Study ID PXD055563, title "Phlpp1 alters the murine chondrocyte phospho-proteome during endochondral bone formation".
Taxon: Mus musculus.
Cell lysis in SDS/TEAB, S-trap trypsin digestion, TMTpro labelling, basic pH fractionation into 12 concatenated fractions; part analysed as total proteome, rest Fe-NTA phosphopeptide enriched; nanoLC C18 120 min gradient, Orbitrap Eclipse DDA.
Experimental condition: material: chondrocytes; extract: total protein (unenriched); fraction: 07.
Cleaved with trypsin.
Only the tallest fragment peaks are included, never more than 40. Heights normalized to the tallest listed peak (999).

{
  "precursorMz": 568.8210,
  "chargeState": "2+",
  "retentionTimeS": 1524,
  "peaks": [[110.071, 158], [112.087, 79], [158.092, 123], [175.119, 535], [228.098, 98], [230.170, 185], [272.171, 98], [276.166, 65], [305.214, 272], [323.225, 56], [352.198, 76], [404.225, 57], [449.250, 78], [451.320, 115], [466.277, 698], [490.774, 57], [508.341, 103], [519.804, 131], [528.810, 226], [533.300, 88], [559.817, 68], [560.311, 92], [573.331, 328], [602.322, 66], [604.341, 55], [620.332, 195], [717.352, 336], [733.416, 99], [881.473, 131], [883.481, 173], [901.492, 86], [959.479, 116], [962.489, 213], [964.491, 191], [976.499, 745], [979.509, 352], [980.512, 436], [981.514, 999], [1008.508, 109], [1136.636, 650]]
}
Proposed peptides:
#1 (+304.21)-NNSIQTR (very strong)
Mods: a TMTpro tag on the N-terminus; Monoisotopic mass: 1135.6270 Da; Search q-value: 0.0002; Protein: Syntaxin-16 (Stx16, Q8BVI5); Protein positions: 15-21; Measured neutral mass: 1135.627 Da; Order taken from the database: N1-N2
Assignments: immonium R-NH3 112.087 | y1-NH3 158.092 | y1 175.119 | y2 276.166 | cleaved tag 305.214 | y3 404.225 | b2 533.300 | precursor-H2O++ 559.817 | precursor-NH3++ 560.311 | b3-H2O 602.322 | y5 604.341 | b3 620.332 | b4 733.416 | precursor 1136.636